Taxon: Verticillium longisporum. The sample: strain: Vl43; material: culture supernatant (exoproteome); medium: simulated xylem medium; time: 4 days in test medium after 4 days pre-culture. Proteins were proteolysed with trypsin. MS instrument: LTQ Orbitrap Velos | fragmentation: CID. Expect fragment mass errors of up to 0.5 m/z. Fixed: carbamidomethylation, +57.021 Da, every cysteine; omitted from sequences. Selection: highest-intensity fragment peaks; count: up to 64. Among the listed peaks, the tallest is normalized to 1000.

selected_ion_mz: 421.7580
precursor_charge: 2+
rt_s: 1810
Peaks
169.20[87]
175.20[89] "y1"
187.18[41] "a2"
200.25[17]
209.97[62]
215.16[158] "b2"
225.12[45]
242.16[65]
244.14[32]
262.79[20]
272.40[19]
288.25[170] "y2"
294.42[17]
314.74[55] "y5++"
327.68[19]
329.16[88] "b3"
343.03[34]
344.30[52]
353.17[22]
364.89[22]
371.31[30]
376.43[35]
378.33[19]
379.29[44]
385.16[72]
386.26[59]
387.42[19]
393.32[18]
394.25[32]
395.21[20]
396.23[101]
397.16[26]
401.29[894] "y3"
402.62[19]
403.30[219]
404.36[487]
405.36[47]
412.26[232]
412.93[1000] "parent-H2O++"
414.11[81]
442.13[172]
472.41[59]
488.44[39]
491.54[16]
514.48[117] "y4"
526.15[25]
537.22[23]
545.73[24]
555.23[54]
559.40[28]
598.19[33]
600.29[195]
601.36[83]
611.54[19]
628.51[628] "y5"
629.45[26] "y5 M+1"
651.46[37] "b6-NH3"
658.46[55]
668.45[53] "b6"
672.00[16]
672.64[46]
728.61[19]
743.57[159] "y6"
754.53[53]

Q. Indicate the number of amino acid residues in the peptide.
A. 7 residues long.

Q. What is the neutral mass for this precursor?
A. Computed: 841.501 Da. Method: (m/z − 1.00728) × 2.

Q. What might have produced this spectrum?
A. VDNIILR (prob. 99%)

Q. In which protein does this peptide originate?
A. Tryptophan--tRNA ligase, cytoplasmic (BN1708_004121, A0A0G4LVJ7), residues 1126 to 1132; it is shared, with other genes numbering 2.